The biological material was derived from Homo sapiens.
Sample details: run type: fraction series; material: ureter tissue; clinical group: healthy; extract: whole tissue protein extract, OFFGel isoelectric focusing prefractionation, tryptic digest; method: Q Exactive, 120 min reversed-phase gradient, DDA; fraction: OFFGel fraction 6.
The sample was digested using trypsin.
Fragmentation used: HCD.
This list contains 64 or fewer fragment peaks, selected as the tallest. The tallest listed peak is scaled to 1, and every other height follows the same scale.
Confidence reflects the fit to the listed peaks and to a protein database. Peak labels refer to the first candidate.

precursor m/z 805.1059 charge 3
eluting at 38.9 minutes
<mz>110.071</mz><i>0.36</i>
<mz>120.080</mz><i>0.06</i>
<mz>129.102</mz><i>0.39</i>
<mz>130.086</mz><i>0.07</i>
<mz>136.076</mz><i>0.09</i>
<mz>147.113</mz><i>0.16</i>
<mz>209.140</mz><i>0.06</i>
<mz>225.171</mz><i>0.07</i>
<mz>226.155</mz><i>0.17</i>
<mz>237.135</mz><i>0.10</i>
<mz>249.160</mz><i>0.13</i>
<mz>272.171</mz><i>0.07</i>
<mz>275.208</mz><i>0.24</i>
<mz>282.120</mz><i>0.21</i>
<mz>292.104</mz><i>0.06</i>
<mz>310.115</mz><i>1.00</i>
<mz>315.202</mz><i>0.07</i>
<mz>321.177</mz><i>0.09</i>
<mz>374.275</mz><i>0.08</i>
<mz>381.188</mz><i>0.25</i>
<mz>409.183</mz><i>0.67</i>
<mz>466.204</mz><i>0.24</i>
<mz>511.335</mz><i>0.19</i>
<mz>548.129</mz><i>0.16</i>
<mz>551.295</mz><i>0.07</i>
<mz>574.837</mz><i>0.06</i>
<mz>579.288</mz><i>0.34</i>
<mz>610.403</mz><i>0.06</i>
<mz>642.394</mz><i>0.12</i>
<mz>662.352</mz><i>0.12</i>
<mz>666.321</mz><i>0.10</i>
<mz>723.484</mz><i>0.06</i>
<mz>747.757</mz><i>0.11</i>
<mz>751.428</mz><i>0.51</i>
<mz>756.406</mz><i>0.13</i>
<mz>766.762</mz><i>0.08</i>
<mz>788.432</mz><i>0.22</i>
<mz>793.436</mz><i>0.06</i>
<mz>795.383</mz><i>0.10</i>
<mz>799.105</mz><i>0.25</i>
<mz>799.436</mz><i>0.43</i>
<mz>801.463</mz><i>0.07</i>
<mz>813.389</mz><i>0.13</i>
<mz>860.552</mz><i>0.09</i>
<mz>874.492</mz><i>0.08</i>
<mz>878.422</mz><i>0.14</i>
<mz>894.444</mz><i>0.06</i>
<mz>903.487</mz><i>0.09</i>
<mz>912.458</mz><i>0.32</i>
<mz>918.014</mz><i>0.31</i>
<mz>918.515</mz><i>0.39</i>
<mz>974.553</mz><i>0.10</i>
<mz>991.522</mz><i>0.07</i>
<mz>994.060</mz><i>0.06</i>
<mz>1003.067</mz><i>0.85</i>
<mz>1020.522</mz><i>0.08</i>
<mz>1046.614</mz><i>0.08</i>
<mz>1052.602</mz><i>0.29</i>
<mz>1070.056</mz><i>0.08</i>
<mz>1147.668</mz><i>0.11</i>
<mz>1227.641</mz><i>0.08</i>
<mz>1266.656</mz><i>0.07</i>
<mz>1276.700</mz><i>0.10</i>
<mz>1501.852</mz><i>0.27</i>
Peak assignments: {"y1": 147.113, "y2": 275.208, "y3": 374.275, "y4": 511.335, "y5": 610.403, "y6": 723.484, "y7": 860.552, "y9": 1046.614, "y10": 1147.668, "y11": 1276.700, "y13": 1501.852, "y13++": 751.428, "y15++": 874.492, "y16++": 918.014, "y17++": 974.553, "y18++": 1003.067, "y19++": 1052.602, "y20+++": 747.757, "y21+++": 766.762, "b3": 310.115, "b4": 409.183, "b5": 466.204, "b6": 579.288, "b7": 666.321, "b8": 813.389, "b9": 912.458, "b12": 1266.656, "b19++": 1020.522, "b20++": 1070.056, "y1-H2O": 129.102, "y1-NH3": 130.086, "y18-H2O++": 994.060, "b3-H2O": 292.104, "b8-H2O": 795.383, "b9-H2O": 894.444, "a3": 282.120, "a4": 381.188, "a6": 551.295, "prec-H2O+++": 799.105, "prec-NH3+++": 799.436, "internal HV-CO": 209.140, "internal PK": 226.155, "internal HV": 237.135, "Imm-H": 110.071, "Imm-F": 120.080, "y16++ iso1": 918.515}
Putative peptide: N[Deamidated]GHVGISFVPKETGEHLVHVKK
Confidence: 0.99
Other candidates: none found
Modified residues: deamidation on N1
Elemental formula: C109H173N31O31
Calculated monoisotopic mass: 2412.2914 Da
Intensity explained: 84%
Taxon: Homo sapiens
Measured neutral mass: 2412.296 Da
Order not fixed by the main ion series: P10-K11, G14-E15